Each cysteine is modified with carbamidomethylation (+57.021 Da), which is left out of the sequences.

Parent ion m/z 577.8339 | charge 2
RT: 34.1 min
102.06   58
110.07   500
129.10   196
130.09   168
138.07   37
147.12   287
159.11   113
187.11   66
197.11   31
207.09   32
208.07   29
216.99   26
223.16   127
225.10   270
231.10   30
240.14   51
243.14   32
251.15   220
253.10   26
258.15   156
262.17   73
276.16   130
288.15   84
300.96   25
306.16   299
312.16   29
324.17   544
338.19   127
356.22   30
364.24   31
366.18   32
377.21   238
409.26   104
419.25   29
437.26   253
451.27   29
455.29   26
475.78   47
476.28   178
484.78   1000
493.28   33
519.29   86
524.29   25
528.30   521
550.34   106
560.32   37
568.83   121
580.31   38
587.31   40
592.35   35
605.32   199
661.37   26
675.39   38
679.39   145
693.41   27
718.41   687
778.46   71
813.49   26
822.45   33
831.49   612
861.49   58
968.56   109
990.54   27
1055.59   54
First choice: VSHLIEVTEK, 0.99
Precursor mass error: +16.4 ppm
Bond coverage: 9 of 9
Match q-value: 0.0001
Protein match: Large ribosomal subunit protein uL30 (rpmD, A0A1D2L5G8)
Location: 51-60
Species: Brochothrix thermosphacta
Measured neutral mass: 1153.653 Da
Ions assigned: immonium E (102.06) | immonium H (110.07) | y1-H2O+ (129.10) | y1-NH3+ (130.09) | y1+ (147.12) | a2+ (159.11) | b2+ (187.11) | int(SH-CO) (197.11) | int(SH-H2O) (207.09) | int(HL-CO) (223.16) | int(SH) (225.10) | int(TE) (231.10) | int(IE) (243.14) | int(HL) (251.15) | y2-H2O+ (258.15) | y2+ (276.16) | b3-H2O+ (306.16) | b3+ (324.17) | int(SHL) (338.19) | int(LIE) (356.22) | int(HLI) (364.24) | y3+ (377.21) | a4+ (409.26) | b4-H2O+ (419.25) | b4+ (437.26) | int(SHLI) (451.27) | int(LIEV) (455.29) | y8-H2O++ (475.78) | y4+ (476.28) | y8++ (484.78) | int(HLIE) (493.28) | y9-H2O++ (519.29) | y9++ (528.30) | b5+ (550.34) | precursor-H2O++ (568.83) | y5-H2O+ (587.31) | y5+ (605.32) | b6-H2O+ (661.37) | b6+ (679.39) | y6+ (718.41) | b7+ (778.46) | y7-H2O+ (813.49) | y7+ (831.49) | b8-H2O+ (861.49) | y8+ (968.56) | b9-H2O+ (990.54) | y9+ (1055.59)

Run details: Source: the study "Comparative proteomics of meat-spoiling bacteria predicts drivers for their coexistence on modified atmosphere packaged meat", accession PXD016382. The sample: material: bacterial cells; medium: meat simulation medium; time: exponential growth phase. Protease: trypsin. Instrument = Q Exactive HF-X; fragmentation = HCD.